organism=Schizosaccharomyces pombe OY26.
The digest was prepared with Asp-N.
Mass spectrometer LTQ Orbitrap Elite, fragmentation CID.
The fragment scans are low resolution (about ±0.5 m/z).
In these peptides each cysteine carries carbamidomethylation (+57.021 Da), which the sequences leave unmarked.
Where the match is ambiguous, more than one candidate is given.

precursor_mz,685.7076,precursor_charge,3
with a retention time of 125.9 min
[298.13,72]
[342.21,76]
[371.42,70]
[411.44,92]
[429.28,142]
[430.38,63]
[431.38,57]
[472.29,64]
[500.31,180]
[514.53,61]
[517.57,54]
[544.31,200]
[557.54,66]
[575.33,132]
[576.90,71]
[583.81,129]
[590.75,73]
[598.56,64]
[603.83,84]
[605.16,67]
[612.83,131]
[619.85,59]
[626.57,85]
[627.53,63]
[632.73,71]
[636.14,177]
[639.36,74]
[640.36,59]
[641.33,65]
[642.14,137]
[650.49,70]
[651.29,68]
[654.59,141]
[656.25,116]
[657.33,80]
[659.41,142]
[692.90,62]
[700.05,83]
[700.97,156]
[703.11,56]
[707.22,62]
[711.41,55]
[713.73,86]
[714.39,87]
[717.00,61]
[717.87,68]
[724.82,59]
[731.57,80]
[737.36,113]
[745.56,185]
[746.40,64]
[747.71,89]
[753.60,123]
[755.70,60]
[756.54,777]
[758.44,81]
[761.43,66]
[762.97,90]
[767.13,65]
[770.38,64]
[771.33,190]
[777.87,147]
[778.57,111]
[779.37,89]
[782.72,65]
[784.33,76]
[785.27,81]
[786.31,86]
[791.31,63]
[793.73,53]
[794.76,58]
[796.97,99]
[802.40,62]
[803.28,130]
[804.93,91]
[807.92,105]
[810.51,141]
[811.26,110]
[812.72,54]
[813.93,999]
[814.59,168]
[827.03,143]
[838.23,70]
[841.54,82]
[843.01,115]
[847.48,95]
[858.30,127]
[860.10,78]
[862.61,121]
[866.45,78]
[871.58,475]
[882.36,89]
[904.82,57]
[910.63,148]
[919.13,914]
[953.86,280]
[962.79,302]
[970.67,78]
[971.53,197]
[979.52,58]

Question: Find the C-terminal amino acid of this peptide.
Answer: That is leucine or isoleucine (L/I).

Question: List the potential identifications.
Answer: DPTANFVIINQKGIDPLSL (prob. 0.99)

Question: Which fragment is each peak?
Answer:
429.28  y_4
544.31  y_5
714.39  y_7
656.25  y_12²⁺
871.58  y_16²⁺
745.56  b_7
858.30  b_8
971.53  b_9
700.05  b_13²⁺
756.54  b_14²⁺
813.93  b_15²⁺
919.13  b_17²⁺
962.79  b_18²⁺
862.61  b_16²⁺ or y_16-H2O²⁺
746.40  b_7 13C